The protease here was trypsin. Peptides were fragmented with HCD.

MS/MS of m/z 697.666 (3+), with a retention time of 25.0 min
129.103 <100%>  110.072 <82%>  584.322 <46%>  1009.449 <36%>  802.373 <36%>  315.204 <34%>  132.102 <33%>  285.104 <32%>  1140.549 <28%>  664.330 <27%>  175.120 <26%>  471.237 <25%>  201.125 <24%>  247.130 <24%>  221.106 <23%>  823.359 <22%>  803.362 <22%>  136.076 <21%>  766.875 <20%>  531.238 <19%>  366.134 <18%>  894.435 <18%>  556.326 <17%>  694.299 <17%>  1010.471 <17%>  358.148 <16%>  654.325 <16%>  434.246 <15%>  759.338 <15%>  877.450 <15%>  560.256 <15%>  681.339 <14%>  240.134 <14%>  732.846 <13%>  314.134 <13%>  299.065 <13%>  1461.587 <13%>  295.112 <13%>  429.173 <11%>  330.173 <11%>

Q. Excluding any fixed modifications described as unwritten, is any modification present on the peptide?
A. Yes. Mods: oxidation on M2.

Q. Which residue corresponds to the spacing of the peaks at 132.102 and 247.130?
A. That is a gap of 115.028, so it matches aspartate (D) (residue mass 115.027).

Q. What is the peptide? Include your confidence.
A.
1) HM(ox)FVYEKPPKEEPESDI: 99%

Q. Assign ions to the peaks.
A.
110.072 imm. H
132.102 y1
285.104 b2
1140.549 y10
247.130 y2
221.106 b2-CH4SO
823.359 b6
136.076 imm. Y
531.238 b4
694.299 b5
560.256 y5
314.134 int. PES

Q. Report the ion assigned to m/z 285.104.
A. Peak at m/z 285.104, assigned b2: the first 2 residues (HM), charge 1+.

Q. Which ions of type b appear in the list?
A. b2, b4, b5 and b6.

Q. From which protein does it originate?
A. Mitochondrial import inner membrane translocase subunit TIM54 (TIM54, P47045), residues 462 to 478.

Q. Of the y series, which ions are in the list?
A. y1, y2, y5 and y10.